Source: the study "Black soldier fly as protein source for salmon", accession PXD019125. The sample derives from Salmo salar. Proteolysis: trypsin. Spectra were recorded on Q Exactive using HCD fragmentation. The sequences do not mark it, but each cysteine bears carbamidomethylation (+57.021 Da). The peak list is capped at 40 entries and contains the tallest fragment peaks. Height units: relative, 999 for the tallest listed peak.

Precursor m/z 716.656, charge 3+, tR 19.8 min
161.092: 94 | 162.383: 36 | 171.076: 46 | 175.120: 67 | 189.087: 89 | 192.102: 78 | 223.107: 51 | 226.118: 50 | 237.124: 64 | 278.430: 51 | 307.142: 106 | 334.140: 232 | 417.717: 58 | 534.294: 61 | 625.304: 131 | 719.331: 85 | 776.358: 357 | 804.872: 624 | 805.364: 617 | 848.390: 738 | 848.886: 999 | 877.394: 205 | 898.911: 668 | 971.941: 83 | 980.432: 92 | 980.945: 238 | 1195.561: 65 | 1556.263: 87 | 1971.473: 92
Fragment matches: 175.120 is y1, 625.304 is y14++, 719.331 is y16++, 776.358 is y18++, 804.872 is y19++, 848.390 is y20++, 898.911 is y21++, 980.432 is y22++, 189.087 is b2, 971.941 is y22-NH3++, 171.076 is b2-H2O, 334.140 is b3-H2O, 161.092 is a2, 848.886 is y20++ M+1
Best match: TSYTSGGGGMGGSMGGGGGTSIRR - 0.90
Mods: none
Chemical formula: C83H138N30O33S2
Monoisotopic mass: 2146.9484 Da
Share of listed intensity explained: 70%
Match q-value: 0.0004
Neutral mass: 2146.946 Da